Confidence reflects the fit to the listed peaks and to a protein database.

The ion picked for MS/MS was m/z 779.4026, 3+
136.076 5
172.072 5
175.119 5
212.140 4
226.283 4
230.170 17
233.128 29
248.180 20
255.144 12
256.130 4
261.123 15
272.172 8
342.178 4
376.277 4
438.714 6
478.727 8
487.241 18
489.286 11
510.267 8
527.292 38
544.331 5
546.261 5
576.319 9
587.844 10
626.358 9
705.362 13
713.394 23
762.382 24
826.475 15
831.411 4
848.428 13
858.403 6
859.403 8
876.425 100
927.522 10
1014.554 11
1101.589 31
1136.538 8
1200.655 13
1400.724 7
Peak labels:
m/z 876.425: b7
m/z 527.292: y5
m/z 1101.589: y11
m/z 233.128: internal PY-CO
m/z 762.382: b6
m/z 713.394: y7
m/z 230.170: tag ion
m/z 826.475: y8
m/z 261.123: internal PY
m/z 705.362: b5
m/z 1200.655: y12
m/z 848.428: a7
m/z 255.144: y2-NH3
m/z 489.286: b3
m/z 1014.554: y10
m/z 927.522: y9
m/z 626.358: y6
m/z 576.319: b4
m/z 510.267: y5-NH3
m/z 1136.538: b9
m/z 272.172: y2
m/z 859.403: b7-NH3
m/z 136.076: imm Y
m/z 172.072: internal GN
m/z 175.119: y1
m/z 256.130: internal PAS
m/z 342.178: y3-NH3
Interpretation: [+229.1629]-TSASEGNPYVSSTLSVPASPR (confidence 99%)
PTMs: a TMT 6/10/11-plex tag on the N-terminus
Molecular formula: C97[13C]4H163N26[15N]O36
Monoisotopic mass: 2335.1859 Da
Explained intensity: 82%
Backbone bonds with an ion: 15 of 20
From protein: Pleckstrin homology-like domain family B member 2 (PHLDB2, Q86SQ0)
Organism: Homo sapiens
Order taken from the database: T1-A3, P8-Y9, P17-S19

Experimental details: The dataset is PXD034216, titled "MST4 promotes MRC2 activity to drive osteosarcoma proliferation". The sample comes from Homo sapiens. Conditions of this sample: strain: SaOS-2; material: osteosarcoma cells; tmt mix: MST4 overexpression and empty vector control, three replicates each. Proteins were subjected to digestion with trypsin. Tandem mass spectra were obtained on Orbitrap Fusion by means of HCD fragmentation.